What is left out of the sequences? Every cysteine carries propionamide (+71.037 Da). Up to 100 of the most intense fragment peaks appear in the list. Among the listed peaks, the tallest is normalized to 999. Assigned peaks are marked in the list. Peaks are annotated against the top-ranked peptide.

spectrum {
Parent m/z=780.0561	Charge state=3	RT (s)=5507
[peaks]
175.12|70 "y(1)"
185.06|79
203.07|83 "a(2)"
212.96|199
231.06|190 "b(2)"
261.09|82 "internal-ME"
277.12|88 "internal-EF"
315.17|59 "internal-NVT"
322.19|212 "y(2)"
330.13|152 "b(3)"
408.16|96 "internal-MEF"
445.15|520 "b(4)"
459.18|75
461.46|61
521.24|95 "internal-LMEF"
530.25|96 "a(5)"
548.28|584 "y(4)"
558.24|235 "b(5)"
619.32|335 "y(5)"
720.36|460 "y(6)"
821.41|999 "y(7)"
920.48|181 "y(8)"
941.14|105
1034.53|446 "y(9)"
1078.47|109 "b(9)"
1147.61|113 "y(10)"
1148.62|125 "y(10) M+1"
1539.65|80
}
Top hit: DDVDILMEFLLNVTTAPEFR - 0.99
Mods: none
Chemical formula: C105H164N24O34S
Theoretical neutral mass: 2337.1562 Da
Error: -4.2 ppm
Backbone bonds with an ion: 14 of 19
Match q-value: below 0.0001
Measured neutral mass: 2337.146 Da

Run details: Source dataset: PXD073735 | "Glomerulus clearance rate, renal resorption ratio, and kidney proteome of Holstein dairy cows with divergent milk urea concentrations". The sample comes from Bos taurus. Experimental condition: strain: German Holstein; material: kidney cortex and medulla; medium: total mixed ration, 15% crude protein. The protein sample was treated with trypsin for digestion. Instrument of acquisition: Q Exactive HF.